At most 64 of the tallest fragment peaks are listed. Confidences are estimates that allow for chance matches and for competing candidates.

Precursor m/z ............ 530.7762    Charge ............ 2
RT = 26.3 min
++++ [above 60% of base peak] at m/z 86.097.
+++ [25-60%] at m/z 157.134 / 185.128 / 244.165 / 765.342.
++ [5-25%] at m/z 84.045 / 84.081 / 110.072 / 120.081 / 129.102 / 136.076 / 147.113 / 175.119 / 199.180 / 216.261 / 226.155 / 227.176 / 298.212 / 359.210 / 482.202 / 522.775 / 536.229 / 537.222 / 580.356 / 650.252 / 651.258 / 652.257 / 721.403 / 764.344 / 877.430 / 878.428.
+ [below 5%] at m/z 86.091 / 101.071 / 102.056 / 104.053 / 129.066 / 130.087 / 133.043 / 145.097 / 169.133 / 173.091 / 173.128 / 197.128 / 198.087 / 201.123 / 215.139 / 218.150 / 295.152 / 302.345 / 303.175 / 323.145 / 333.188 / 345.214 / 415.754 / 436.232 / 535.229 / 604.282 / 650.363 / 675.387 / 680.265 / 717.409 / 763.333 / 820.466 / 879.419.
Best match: AIIIDEC(+57.02)AR (prob. 98%)
Mods: carbamidomethylation on C7
Theoretical neutral mass: 1059.5383 Da
Backbone bonds with an ion: 5 of 8
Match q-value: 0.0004
Protein: NADH oxidase lateral transfer candidate/ CoA-disulfide reductase NAD(P)H (QR46_4660, A0A132NMW1)
Location: 282-290
Neutral mass: 1059.538 Da
Explained peaks:
| m/z | ion |
|---|---|
| 84.045 | imm E-H2O |
| 86.097 | imm L/I |
| 102.056 | imm E |
| 133.043 | imm C(cam) |
| 157.134 | a2 |
| 175.119 | y1 |
| 185.128 | b2 |
| 298.212 | b3 |
| 535.229 | y4 |
| 650.252 | y5 |
| 763.333 | y6 |

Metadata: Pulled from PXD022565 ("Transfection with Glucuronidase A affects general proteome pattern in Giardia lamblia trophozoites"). The biological source of the sample is Giardia duodenalis assemblage B. The peptides come from proteins digested with trypsin. Acquired on Q Exactive HF with HCD.